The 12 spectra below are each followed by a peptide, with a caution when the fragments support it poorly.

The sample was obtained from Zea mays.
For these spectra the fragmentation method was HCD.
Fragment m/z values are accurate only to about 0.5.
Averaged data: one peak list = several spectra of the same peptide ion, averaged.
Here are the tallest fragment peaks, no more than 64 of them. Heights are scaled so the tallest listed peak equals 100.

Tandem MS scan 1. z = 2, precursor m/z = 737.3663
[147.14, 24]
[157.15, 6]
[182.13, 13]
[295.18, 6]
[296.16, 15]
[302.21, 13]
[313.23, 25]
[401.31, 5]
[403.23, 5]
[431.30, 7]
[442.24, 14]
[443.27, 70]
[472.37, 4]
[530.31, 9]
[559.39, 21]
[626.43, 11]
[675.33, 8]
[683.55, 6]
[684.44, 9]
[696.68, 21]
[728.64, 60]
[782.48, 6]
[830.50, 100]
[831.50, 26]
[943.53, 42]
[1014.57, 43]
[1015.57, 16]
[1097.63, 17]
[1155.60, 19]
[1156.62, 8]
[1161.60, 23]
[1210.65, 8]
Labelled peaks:
  147.14 y1
  559.39 y5
  830.50 y8
  943.53 y9
  472.37 y9^2
  1014.57 y10
  1161.60 y11
  313.23 b3
  182.13 b2-18
  295.18 b3-18
  296.16 b3-17
  442.24 b4-18
  443.27 b4-17
  626.43 b6-18
  683.55 b7-18
  684.44 b7-17
  782.48 b8-18
  1155.60 b11-18
  728.64 p-18^2
  831.50 y8 13C
  1015.57 y10 13C
Suggested sequence: QAIM[+15.9949]AIGVDEEPGK
P(correct): 90%
Alternatives: none in contention
Modifications: oxidation on M4
Elemental formula: C62H104N16O23S
Theoretical neutral mass: 1472.7181 Da
Residues the ladder does not order: Q1-I3, G7-D9, E10-G13

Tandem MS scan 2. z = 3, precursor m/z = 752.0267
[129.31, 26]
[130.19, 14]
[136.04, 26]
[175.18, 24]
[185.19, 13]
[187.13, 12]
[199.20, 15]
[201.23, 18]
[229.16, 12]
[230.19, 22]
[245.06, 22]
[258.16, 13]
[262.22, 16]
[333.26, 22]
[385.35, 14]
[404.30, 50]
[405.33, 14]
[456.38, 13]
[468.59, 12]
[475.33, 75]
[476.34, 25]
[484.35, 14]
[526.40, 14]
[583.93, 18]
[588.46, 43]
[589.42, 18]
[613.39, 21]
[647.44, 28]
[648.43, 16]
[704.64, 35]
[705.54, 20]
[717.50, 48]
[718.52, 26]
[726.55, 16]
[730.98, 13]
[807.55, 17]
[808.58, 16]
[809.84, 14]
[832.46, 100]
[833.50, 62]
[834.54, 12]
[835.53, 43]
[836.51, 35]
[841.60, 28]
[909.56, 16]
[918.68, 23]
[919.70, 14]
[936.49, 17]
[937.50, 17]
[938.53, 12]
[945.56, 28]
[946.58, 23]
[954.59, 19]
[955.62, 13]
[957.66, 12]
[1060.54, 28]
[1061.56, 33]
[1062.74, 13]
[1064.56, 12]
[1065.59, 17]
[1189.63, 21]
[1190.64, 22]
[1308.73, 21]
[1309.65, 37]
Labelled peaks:
  175.18 y1
  262.22 y2
  333.26 y3
  404.30 y4
  475.33 y5
  588.46 y6
  717.50 y7
  832.46 y8
  945.56 y9
  1060.54 y10
  1189.63 y11
  385.35 b3
  484.35 b4
  647.44 b5
  704.64 b6
  835.53 b7
  936.49 b8
  1065.59 b9
  1309.65 b11
  456.38 a4
  405.33 y4 13C
  476.34 y5 13C
  589.42 y6 13C
  705.54 b6 13C
  718.52 y7 13C
  833.50 y8 13C
Suggested sequence: LRDVYGMTQ[+0.9840]EDIDELAAASR
P(correct): 99%
Alternatives: none in contention
Modifications: deamidation on Q9
Elemental formula: C94H152N26O36S
Theoretical neutral mass: 2253.0583 Da
Residues the ladder does not order: L1-D3

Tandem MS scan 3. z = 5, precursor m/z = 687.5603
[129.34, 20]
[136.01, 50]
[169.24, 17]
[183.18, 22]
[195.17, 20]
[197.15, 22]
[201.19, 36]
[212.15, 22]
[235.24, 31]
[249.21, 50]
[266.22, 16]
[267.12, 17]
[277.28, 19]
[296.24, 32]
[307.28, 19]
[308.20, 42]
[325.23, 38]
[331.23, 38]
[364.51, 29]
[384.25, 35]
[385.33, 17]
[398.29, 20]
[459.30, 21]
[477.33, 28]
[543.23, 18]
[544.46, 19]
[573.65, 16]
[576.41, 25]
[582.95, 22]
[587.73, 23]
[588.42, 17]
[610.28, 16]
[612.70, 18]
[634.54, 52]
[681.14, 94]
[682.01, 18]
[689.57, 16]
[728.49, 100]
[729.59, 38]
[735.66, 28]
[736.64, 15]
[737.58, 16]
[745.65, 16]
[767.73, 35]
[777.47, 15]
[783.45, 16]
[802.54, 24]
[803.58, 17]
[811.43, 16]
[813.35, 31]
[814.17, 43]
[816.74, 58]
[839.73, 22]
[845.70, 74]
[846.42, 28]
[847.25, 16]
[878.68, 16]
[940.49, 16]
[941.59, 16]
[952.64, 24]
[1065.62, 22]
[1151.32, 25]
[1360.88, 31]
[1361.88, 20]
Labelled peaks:
  331.23 y3
  728.49 y7
  952.64 y9
  1065.62 y10
  582.95 y11^2
  1360.88 y13
  681.14 y13^2
  745.65 y14^2
  814.17 y15^2
  543.23 y15^3
  767.73 y21^3
  813.35 y22^3
  845.70 y23^3
  878.68 y24^3
  212.15 b2
  325.23 b3
  195.17 b2-17
  307.28 b3-18
  308.20 b3-17
  783.45 b7-18
  136.01 immonium Y
  729.59 y7 13C
  1361.88 y13 13C
Suggested sequence: NPLYLSLVPHGGWELMHEPVVISHPTQAPSK
P(correct): 99%
Alternatives: none in contention
Modifications: none
Elemental formula: C158H241N41O43S
Theoretical neutral mass: 3432.7653 Da
Residues the ladder does not order: N1-P2, Y4-L7, G11-M16, P19-V20, S23-H24, P25-A28, P29-K31

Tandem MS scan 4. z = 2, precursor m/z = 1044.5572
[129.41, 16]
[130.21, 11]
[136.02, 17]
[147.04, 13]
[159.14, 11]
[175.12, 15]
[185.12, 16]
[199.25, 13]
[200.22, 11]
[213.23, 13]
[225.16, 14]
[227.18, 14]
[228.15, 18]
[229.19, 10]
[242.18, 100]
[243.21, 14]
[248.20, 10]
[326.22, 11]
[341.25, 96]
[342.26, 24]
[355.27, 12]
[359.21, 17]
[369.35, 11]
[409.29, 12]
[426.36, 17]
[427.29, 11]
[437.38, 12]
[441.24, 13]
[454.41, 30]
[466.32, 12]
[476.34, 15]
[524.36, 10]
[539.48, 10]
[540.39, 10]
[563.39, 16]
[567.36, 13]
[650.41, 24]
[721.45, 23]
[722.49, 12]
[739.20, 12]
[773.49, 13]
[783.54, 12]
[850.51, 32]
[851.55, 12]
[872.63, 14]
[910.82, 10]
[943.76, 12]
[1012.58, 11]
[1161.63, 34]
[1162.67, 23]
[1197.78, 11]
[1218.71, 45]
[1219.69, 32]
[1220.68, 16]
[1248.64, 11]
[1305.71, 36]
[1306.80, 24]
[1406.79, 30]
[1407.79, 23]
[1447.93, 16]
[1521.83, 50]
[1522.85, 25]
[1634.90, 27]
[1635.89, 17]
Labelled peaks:
  248.20 y2
  476.34 y4
  563.39 y5
  650.41 y6
  721.45 y7
  850.51 y8
  1161.63 y11
  1218.71 y12
  1305.71 y13
  1406.79 y14
  1521.83 y15
  1634.90 y16
  242.18 b2
  341.25 b3
  454.41 b4
  567.36 b5
  783.54 b7
  359.21 y3-18
  225.16 b2-17
  437.38 b4-17
  426.36 a4
  539.48 a5
  722.49 y7 13C
  851.55 y8 13C
  1162.67 y11 13C
  1219.69 y12 13C
  1306.80 y13 13C
  1407.79 y14 13C
  1522.85 y15 13C
  1635.89 y16 13C
Suggested sequence: LQVLLDTSGPTIEASSVETK
P(correct): 99%
Alternatives: none in contention
Modifications: none
Elemental formula: C90H154N22O34
Theoretical neutral mass: 2087.0998 Da
Residues the ladder does not order: L1-Q2, P10-I12, V17-E18, T19-K20

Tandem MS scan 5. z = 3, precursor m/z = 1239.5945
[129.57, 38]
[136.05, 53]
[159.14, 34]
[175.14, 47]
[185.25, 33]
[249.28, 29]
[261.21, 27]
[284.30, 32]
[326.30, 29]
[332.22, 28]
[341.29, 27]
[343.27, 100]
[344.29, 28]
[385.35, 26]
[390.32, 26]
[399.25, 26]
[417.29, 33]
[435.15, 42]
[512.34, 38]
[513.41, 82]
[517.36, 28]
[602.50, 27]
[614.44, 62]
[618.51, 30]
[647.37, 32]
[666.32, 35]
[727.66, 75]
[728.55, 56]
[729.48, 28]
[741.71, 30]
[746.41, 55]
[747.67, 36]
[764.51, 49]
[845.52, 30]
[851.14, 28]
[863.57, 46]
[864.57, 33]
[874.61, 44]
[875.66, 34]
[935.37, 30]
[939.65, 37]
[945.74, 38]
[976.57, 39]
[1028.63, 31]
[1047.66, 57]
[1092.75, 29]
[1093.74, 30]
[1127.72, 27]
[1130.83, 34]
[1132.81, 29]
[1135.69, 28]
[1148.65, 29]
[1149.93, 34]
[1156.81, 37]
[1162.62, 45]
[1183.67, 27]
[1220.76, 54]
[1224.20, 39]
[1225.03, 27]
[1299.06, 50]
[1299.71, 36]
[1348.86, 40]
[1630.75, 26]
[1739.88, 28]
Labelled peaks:
  175.14 y1
  343.27 y3
  513.41 y5
  614.44 y6
  727.66 y7
  874.61 y8
  945.74 y9
  1092.75 y10
  1220.76 y11
  1348.86 y12
  1739.88 y15
  435.15 b4
  764.51 b7
  863.57 b8
  976.57 b9
  517.36 b10^2
  1162.62 b11
  326.30 y3-17
  417.29 b4-18
  647.37 b6-18
  746.41 b7-18
  845.52 b8-18
  136.05 immonium Y
  159.14 immonium W
Suggested sequence: PHAEETVVLGEWWNDN[+0.9840]VYDLQQM[+15.9949]AFLTGLPAR
P(correct): 45%
Alternatives: PHAEETVVLGEWWN[+0.9840]DNVYDLQQM[+15.9949]AFLTGLPAR 40%; PHAEETVVLGEWWNDNVYDLQ[+0.9840]QM[+15.9949]AFLTGLPAR 10%

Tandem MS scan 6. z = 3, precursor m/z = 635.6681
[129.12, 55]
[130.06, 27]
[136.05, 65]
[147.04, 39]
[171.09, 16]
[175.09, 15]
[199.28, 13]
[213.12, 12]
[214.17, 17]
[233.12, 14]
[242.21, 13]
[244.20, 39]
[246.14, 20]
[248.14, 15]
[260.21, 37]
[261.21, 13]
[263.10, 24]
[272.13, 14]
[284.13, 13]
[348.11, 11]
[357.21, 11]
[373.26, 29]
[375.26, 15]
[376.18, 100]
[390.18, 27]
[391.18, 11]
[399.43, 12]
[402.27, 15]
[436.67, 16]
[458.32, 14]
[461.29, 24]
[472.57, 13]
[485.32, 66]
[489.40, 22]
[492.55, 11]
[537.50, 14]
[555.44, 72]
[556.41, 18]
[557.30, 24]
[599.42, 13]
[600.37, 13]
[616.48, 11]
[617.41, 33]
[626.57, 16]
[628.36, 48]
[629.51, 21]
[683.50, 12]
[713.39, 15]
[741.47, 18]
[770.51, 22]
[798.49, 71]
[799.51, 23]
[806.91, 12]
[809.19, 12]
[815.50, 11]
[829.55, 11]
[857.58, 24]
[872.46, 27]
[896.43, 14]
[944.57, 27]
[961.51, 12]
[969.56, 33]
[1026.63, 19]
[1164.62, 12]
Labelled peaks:
  147.04 y1
  248.14 y2
  458.32 y4
  555.44 y5
  683.50 y6
  770.51 y7
  857.58 y8
  944.57 y9
  1164.62 y11
  272.13 b2
  557.30 b5
  628.36 b6
  741.47 b7
  798.49 b8
  961.51 b9
  829.55 b16^2
  244.20 a2
  713.39 a7
  129.12 a1 or y1-18
  136.05 immonium Y
  556.41 y5 13C
  629.51 b6 13C
  799.51 b8 13C
Suggested sequence: RDPMGALGYSSSKPPLTK
P(correct): 99%
Alternatives: none in contention
Modifications: none
Elemental formula: C83H137N23O26S
Theoretical neutral mass: 1903.9826 Da
Residues the ladder does not order: R1-D2, P3-G5, P15-L16

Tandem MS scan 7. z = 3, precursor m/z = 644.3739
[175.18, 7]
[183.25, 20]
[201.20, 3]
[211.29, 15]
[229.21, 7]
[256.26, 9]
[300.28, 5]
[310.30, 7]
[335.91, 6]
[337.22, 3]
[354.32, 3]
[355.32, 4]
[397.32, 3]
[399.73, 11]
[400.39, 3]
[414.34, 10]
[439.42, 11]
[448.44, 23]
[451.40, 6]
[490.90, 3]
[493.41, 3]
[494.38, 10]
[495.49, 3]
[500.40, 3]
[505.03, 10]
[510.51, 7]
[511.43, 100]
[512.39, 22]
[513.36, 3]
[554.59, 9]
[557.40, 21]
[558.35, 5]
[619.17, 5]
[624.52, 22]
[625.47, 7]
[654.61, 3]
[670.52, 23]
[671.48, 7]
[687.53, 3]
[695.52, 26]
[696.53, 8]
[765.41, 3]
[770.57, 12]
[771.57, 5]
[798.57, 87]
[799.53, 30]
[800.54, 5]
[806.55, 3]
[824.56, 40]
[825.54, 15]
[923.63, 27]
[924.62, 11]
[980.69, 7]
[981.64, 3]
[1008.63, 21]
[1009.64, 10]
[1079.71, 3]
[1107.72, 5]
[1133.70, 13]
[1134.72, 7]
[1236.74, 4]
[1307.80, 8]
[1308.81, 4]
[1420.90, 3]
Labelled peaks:
  175.18 y1
  414.34 y4
  511.43 y5
  256.26 y5^2
  624.52 y6
  695.52 y7
  824.56 y8
  923.63 y9
  1133.70 y11
  500.40 b4
  557.40 b5
  670.52 b6
  335.91 b6^2
  798.57 b7
  399.73 b7^2
  448.44 b8^2
  1008.63 b9
  505.03 b9^2
  1107.72 b10
  554.59 b10^2
  1236.74 b11
  619.17 b11^2
  1307.80 b12
  654.61 b12^2
  1420.90 b13
  229.21 y2-17
  300.28 y3-17
  397.32 y4-17
  493.41 y5-18
  494.38 y5-17
  806.55 y8-18
  439.42 b8-18^2
  770.57 a7
  495.49 y5-17 13C
  512.39 y5 13C
  558.35 b5 13C
  625.47 y6 13C
  671.48 b6 13C
  696.53 y7 13C
  799.53 b7 13C
  825.54 y8 13C
  924.62 y9 13C
  1009.64 b9 13C
  1134.72 y11 13C
  1308.81 b12 13C
Suggested sequence: RELTGIQPLVEALPPAAR
P(correct): 99%
Alternatives: none in contention
Modifications: none
Elemental formula: C86H147N25O25
Theoretical neutral mass: 1930.1000 Da
Residues the ladder does not order: R1-T4, P15-A17

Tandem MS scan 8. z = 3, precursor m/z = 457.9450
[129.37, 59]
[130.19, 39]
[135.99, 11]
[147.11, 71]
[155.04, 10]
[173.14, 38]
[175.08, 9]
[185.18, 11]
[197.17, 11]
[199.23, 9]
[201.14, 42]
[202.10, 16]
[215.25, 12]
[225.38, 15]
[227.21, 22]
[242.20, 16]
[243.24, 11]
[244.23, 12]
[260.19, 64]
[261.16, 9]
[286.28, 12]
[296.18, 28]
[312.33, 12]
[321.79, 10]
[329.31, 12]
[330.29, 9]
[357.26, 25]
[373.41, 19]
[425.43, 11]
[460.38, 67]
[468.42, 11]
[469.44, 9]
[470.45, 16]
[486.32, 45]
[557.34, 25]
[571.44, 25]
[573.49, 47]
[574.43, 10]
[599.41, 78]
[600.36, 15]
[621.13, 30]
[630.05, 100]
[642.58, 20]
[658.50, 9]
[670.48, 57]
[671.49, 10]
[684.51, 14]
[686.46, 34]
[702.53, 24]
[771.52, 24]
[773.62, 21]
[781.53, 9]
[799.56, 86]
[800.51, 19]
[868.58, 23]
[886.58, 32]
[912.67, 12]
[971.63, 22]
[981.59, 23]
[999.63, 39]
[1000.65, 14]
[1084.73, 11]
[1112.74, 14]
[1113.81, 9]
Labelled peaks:
  147.11 y1
  260.19 y2
  373.41 y3
  460.38 y4
  573.49 y5
  702.53 y6
  773.62 y7
  630.05 y11^2
  201.14 b2
  357.26 b3
  470.45 b4
  599.41 b5
  670.48 b6
  799.56 b7
  912.67 b8
  999.63 b9
  1112.74 b10
  242.20 y2-18
  684.51 y6-18
  781.53 b7-18
  981.59 b9-18
  173.14 a2
  329.31 a3
  571.44 a5
  574.43 y5 13C
  600.36 b5 13C
  671.49 b6 13C
  800.51 b7 13C
  1000.65 b9 13C
  1113.81 b10 13C
Suggested sequence: LSRLEAELSLLK
P(correct): 99%
Alternatives: none in contention
Modifications: none
Elemental formula: C61H110N16O19
Theoretical neutral mass: 1370.8133 Da
Residues the ladder does not order: none

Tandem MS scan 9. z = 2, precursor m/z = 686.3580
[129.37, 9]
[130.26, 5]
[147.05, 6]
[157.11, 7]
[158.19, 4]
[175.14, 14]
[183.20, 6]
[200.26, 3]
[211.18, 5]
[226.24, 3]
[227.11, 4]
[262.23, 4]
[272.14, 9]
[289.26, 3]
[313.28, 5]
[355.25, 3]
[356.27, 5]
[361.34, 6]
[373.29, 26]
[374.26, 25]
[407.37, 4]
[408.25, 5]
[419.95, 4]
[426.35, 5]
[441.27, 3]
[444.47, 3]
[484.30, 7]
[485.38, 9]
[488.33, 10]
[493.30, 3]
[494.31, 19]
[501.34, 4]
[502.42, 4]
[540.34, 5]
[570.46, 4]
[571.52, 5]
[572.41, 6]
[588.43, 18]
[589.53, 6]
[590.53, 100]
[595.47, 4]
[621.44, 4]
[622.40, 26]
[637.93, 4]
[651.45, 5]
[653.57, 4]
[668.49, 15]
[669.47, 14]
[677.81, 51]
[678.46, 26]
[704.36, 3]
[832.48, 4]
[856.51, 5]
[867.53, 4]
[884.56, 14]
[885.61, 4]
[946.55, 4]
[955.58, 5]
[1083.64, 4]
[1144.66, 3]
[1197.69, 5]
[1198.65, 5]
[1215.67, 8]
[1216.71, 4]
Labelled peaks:
  175.14 y1
  289.26 y2
  488.33 y4
  704.36 y6
  832.48 y7
  946.55 y8
  1144.66 y10
  1215.67 y11
  426.35 b4
  540.34 b5
  668.49 b6
  884.56 b8
  955.58 b9
  1083.64 b10
  157.11 y1-18
  272.14 y2-17
  1198.65 y11-17
  211.18 b2-17
  651.45 b6-17
  867.53 b8-17
  590.53 b11-18^2
  129.37 a1
  200.26 a2
  856.51 a8
  677.81 p-18^2
  885.61 b8 13C
  1216.71 y11 13C
Suggested sequence: RAVVNQSEAQNR
P(correct): 99%
Alternatives: none in contention
Modifications: none
Elemental formula: C54H94N22O20
Theoretical neutral mass: 1370.7015 Da
Residues the ladder does not order: S7-E8

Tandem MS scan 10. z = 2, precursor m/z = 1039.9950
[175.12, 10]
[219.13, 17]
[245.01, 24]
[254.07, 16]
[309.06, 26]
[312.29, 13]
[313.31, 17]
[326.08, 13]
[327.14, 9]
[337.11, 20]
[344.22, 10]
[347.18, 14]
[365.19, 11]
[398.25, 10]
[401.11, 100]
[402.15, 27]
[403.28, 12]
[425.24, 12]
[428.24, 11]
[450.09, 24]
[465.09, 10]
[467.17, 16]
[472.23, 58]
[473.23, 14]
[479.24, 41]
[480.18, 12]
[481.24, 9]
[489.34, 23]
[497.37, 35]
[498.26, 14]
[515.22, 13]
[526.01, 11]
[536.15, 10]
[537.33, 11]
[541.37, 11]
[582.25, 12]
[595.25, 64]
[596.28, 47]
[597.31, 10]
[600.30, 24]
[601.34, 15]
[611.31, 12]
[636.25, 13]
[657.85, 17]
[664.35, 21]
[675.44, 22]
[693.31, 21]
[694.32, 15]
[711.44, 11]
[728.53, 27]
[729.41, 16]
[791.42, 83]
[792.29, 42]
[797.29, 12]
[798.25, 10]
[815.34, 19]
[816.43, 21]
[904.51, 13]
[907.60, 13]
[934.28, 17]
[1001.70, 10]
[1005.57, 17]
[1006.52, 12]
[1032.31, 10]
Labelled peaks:
  595.25 y5
  791.42 y7
  904.51 y8
  1005.57 y9
  489.34 b5
  313.31 y3-98
  497.37 y5-98
  693.31 y7-98
  907.60 y9-98
  254.07 b3-17
  401.11 b4-17
  472.23 b5-17
  600.30 b6-17
  815.34 b8-17
  402.15 b4-17 13C
  473.23 b5-17 13C
  792.29 y7 13C
  1006.52 y9 13C
Suggested sequence: QAAM[+15.9949]AQQSLETIPVPSS[+79.9663]PK
P(correct): 85%
Alternatives: QAAM[+15.9949]AQQSLETIPVPS[+79.9663]SPK 5%
Modifications: oxidation on M4 and phosphorylation on S17
Elemental formula: C85H144N23O33PS
Theoretical neutral mass: 2077.9755 Da
Residues the ladder does not order: Q1-A5, Q6-E10, P13-V14, P15-K19

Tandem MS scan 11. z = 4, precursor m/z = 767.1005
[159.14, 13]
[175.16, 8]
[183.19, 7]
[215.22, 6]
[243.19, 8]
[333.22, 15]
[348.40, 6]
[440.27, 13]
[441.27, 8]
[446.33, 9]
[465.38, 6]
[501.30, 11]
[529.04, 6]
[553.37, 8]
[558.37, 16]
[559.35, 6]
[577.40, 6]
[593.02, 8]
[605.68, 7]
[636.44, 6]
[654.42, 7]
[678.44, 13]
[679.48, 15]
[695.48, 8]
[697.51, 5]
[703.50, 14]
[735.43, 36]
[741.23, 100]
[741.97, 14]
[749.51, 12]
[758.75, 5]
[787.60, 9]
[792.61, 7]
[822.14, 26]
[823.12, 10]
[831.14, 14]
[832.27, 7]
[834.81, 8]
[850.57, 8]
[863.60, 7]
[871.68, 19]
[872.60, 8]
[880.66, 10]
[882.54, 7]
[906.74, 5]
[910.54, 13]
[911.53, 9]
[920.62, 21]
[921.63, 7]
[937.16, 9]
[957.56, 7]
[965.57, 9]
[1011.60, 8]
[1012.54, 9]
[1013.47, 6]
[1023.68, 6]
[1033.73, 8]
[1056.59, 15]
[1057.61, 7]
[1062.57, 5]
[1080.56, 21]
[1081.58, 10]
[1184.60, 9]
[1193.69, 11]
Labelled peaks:
  333.22 y3
  446.33 y4
  577.40 y5
  678.44 y6
  749.51 y7
  850.57 y8
  965.57 y9
  1080.56 y10
  1193.69 y11
  703.50 y13^2
  957.56 b7
  1056.59 b8
  529.04 b8^2
  1184.60 b9
  593.02 b9^2
  787.60 b13^2
  831.14 b14^2
  880.66 b15^2
  937.16 b16^2
  1062.57 y10-18
  822.14 b14-18^2
  871.68 b15-18^2
  1057.61 b8 13C
  1081.58 y10 13C
Suggested sequence: LHFHDC[+57.0215]FVQGC[+57.0215]DGSVLLDDTATMIGEK
P(correct): 99%
Alternatives: none in contention
Modifications: carbamidomethylation on C6 and carbamidomethylation on C11
Elemental formula: C131H201N35O44S3
Theoretical neutral mass: 3064.3729 Da
Residues the ladder does not order: L1-F7, G10-G13, G25-K27

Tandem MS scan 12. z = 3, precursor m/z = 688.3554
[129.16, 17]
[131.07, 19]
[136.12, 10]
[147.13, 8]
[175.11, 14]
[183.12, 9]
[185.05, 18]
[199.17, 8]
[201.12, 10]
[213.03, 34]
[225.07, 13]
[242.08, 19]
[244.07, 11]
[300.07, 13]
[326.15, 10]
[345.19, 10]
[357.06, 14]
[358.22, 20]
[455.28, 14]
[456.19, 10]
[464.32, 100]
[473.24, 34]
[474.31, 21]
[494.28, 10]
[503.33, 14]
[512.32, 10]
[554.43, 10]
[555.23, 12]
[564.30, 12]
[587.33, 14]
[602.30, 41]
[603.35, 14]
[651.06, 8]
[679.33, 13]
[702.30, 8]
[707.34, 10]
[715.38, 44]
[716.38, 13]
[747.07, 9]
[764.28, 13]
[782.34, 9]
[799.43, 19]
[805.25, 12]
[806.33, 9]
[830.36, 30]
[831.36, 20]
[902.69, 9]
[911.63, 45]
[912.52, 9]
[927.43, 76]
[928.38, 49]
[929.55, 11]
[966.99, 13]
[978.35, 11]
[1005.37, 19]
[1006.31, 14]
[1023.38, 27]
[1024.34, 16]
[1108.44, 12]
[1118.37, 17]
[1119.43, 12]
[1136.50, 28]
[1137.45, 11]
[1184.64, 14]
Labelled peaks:
  147.13 y1
  473.24 y4
  602.30 y5
  715.38 y6
  358.22 y6^2
  830.36 y7
  927.43 y8
  464.32 y8^2
  564.30 y10^2
  1184.64 y11
  911.63 y17^2
  651.06 y18^3
  242.08 b2
  357.06 b3
  707.34 b6
  764.28 b7
  1023.38 b10
  512.32 b10^2
  1136.50 b11
  455.28 y4-18
  225.07 b2-17
  1005.37 b10-18
  503.33 b10-18^2
  679.33 a6 or y13^2
  603.35 y5 13C
  716.38 y6 13C
  831.36 y7 13C
  928.38 y8 13C
  1006.31 b10-18 13C
  1024.34 b10 13C
  1137.45 b11 13C
Suggested sequence: LQDVNHGN[+0.9840]GSLPDIEGIRK
P(correct): 95%
Alternatives: none in contention
Modifications: deamidation on N8
Elemental formula: C87H143N27O31
Theoretical neutral mass: 2062.0443 Da
Residues the ladder does not order: V4-H6, G16-R18